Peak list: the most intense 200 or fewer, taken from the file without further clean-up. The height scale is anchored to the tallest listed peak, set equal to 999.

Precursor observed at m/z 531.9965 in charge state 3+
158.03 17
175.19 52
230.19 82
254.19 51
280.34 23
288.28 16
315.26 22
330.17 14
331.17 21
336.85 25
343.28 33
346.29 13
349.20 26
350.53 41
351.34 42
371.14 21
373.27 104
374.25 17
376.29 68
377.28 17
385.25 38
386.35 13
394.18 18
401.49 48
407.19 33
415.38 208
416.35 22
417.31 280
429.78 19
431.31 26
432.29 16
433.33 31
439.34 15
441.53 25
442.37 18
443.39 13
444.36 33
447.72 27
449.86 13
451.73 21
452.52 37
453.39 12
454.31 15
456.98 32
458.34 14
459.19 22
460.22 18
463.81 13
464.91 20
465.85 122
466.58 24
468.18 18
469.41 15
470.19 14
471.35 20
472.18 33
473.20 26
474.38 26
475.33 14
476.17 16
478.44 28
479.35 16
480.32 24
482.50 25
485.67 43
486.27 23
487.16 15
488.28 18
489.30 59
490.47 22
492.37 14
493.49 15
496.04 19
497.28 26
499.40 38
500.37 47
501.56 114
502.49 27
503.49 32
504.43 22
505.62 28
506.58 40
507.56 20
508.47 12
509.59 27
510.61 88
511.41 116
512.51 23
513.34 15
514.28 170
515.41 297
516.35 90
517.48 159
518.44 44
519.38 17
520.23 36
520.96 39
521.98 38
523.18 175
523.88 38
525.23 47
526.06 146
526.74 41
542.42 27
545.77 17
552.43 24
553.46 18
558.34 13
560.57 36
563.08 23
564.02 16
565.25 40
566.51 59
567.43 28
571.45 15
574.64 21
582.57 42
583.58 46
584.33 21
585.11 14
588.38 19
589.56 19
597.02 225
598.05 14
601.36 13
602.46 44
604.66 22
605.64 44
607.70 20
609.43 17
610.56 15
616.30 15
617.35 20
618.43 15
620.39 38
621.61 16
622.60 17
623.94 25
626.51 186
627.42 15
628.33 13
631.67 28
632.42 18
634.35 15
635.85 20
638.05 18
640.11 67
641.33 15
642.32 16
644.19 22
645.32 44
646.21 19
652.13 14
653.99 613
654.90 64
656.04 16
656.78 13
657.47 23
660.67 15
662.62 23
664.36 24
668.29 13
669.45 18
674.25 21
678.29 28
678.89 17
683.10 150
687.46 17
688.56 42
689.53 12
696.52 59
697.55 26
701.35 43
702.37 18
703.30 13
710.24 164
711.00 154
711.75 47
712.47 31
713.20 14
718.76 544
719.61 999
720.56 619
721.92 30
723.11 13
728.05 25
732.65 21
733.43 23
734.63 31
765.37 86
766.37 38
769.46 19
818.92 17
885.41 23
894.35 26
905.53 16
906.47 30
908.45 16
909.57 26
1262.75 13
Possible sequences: {"[+229.1629]-LK[+229.1629]ETVYNLR": 0.99}
Modified residues: a TMT 6/10/11-plex tag on the N-terminus and a TMT 6/10/11-plex tag on K2
Formula: C67[13C]8H126N16[15N]2O19
Monoisotopic mass: 1592.9656 Da
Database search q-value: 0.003
From protein: Golgi integral membrane protein 4 (GOLIM4, O00461)
Position in protein: 171-179
Species: Homo sapiens
Precursor neutral mass: 1592.968 Da
Assigned peaks: 653.99 -> b7++ | 515.41 -> b5++ | 597.02 -> b6++ | 415.38 -> b3++ | 626.51 -> y8++ | 710.24 -> b8++ | 526.06 -> parent-H2O+++ | 465.85 -> b4++ | 765.37 -> y6 | 175.19 -> y1 | 565.25 -> y4 | 766.37 -> y6 isotope | 343.28 -> b1 | 664.36 -> y5

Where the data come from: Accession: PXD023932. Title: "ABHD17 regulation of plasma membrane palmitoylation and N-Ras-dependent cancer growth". Sample source (organism): Homo sapiens. Sample details: strain: OCI-AML3; material: cells. Peptides were generated by digestion with trypsin. Fragmentation | CID. The fragment scans are low resolution (about ±0.5 m/z).